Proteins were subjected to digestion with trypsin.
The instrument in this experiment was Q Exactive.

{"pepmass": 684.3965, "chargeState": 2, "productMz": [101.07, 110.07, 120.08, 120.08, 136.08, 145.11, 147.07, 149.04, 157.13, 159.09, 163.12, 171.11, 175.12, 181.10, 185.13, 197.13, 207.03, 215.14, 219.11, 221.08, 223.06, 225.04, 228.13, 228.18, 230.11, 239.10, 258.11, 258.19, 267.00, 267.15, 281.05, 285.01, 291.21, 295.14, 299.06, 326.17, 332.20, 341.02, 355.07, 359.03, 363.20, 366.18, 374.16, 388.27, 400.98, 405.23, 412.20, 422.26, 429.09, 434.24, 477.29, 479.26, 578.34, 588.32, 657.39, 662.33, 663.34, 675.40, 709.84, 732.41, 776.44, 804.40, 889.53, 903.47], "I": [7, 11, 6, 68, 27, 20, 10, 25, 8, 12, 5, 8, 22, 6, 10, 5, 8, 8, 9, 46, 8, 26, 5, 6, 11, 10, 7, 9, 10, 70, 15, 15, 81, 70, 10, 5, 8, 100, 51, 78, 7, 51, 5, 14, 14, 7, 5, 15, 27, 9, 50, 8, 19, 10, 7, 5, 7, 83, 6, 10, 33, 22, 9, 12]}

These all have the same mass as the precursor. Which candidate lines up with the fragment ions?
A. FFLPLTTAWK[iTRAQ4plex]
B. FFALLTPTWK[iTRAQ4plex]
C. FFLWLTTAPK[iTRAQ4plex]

FFALLTPTWK[iTRAQ4plex], listed as B. Ion matches (b and y): 3 for A, 9 for B and 3 for C.

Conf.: 0.99
Fragment assignments:
120.08	immonium F
145.11	whole tag
157.13	internal AL-CO
159.09	immonium W
185.13	internal AL
197.13	internal LT-H2O
215.14	internal LT
219.11	internal FA
267.15	a2+
291.21	y1+
295.14	b2+
332.20	internal FAL
366.18	b3+
477.29	y2+
479.26	b4+
578.34	y3+
657.39	y4-H2O+
675.40	y4+
776.44	y5+
889.53	y6+